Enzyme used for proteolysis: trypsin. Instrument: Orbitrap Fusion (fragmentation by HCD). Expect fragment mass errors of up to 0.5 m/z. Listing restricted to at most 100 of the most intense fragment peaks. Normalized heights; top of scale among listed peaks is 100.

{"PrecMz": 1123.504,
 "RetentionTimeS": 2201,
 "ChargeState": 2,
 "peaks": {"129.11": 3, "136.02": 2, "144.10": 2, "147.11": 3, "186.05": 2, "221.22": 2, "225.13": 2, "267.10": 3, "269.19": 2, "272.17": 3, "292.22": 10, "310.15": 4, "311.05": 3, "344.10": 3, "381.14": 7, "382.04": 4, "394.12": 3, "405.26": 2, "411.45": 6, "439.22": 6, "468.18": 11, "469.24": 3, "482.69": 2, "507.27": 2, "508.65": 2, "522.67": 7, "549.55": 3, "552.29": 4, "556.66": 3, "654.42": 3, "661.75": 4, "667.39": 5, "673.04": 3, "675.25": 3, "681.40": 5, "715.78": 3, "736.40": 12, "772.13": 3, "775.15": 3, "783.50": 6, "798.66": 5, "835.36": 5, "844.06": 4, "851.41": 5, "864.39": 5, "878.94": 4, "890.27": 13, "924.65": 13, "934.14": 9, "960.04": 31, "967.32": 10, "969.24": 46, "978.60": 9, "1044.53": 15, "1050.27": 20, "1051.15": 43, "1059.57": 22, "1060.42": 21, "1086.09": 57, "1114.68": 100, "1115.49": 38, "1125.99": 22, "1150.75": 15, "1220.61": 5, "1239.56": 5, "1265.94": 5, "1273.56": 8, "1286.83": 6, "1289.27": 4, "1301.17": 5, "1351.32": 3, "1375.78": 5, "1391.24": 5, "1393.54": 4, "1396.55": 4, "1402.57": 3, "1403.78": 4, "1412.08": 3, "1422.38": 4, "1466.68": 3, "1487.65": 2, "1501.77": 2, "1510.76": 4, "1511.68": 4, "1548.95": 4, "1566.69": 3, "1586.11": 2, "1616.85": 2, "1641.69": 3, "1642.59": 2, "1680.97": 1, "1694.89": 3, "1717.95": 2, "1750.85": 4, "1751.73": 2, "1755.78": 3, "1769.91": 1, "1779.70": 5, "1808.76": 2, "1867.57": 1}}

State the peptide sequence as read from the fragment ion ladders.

From precursor m/z 1123.504 and charge 2+, the neutral mass comes to 2244.993 Da.

With water plus a proton (19.018) as the starting point, the y ladder from the C-terminus reads:
y1 147.11: +128.09 = K/Q
y2 310.15: +163.04 = Y
y3 381.14: +70.99 = A
y4 468.18: +87.04 = S
y6 736.40: +268.22 = a gap (could be H + M, in either order)
y7 851.41: +115.01 = D
y(n) 1273.56: +422.15 = an unread stretch
y(n) 1402.57: +129.01 = E
y(n) 1694.89: +292.32 = a gap (could be E + Y, in either order)
Beyond the last y ion, up to the whole peptide (MH+): 551.11 = an unread stretch

b ions read from the N-terminal end; the starting point is a proton (1.007):
b2 221.22: +220.21 = a gap (could be G + Y, in either order)
b4 439.22: +218.00 = a gap (could be A + F, or A + M(+15.99), or C + D, or M + S, in either order)
b5 552.29: +113.07 = L/I
b6 681.40: +129.11 = E
b(n) 1239.56: +558.16 = an unread stretch
b(n) 1510.76: +271.20 = a gap (could be D + R, in either order)
b(n) 1641.69: +130.93 = M

The complement of y 1402.57 lies 163.04 from b 681.40: Y
The complement of y 1273.56 lies 266.11 from b 1239.56: a gap (could be C + Y, or E + H, in either order)
The complement of y 851.41 lies 156.04 from b 1239.56: R
The complement of y 468.18 lies 137.14 from b 1641.69: H

What the steps support is {220.21}{218.00}LEYE{266.11}RDMHSAY(K/Q); they leave the rest open. Leu and Ile weigh the same, so both are written L.

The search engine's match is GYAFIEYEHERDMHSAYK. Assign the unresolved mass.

GY accounts for the 220.21 gap (calc. 220.085).
AF accounts for the 218.00 gap (calc. 218.106).
HE accounts for the 266.11 gap (calc. 266.102).
Peptide mass: 2244.990 Da (calculated).

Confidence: 0.99
Fragment ions:
y1-H2O 129.11
immonium Y 136.02
y1 147.11
b2 221.22
b3 or y2-H2O 292.22
y2 310.15
y3 381.14
b4 439.22
y4 468.18
y4 isotope 469.24
b5 552.29
b6 681.40
y6 736.40
y12^2 783.50
y7 851.41
b14^2 890.27
b15-H2O^2 924.65
b16-H2O^2 960.04
b16^2 or y15-H2O^2 969.24
b17^2 1050.27
y17-H2O^2 1086.09
p-H2O^2 1114.68
b10 1239.56
y10 1273.56
y11 1402.57
b12 1510.76
b12 isotope 1511.68
b13 1641.69
b13 isotope 1642.59
y13 1694.89
a14 1750.85